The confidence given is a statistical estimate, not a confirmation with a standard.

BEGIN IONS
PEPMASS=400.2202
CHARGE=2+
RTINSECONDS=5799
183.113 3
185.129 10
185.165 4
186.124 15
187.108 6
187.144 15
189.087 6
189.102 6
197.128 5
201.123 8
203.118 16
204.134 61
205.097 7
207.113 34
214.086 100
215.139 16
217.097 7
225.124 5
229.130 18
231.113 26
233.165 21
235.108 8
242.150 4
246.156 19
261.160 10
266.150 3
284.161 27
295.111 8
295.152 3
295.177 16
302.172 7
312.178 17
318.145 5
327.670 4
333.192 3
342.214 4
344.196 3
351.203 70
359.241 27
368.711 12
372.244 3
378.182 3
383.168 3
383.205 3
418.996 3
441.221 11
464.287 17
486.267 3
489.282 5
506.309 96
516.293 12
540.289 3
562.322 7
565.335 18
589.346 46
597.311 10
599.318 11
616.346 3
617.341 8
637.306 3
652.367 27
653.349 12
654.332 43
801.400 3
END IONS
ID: FSTLFGK
Conf.: 0.99
Alternative assignments: none
PTMs: none
Mass error: -2.2 ppm
Explained intensity: 31%
Cleavages seen: 5 of 6
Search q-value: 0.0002
Taxon: Chlorobaculum tepidum
Stretches of unproven order: G6-K7
Labelled peaks: 186.124 (y(2)-H2O+); 187.108 (y(2)-NH3+); 204.134 (y(2)+); 207.113 (a(2)+); 217.097 (b(2)-H2O+); 235.108 (b(2)+); 284.161 (internal STL-H2O); 302.172 (internal STL); 318.145 (b(3)-H2O+); 333.192 (y(3)-H2O+); 351.203 (y(3)+); 464.287 (y(4)+); 565.335 (y(5)+); 652.367 (y(6)+)

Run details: The sample analysed here came from Chlorobaculum tepidum TLS. Sample conditions: material: whole cell lysate; time: 40 hours post incubation. Proteins were subjected to digestion with trypsin. MS/MS fragmentation: HCD.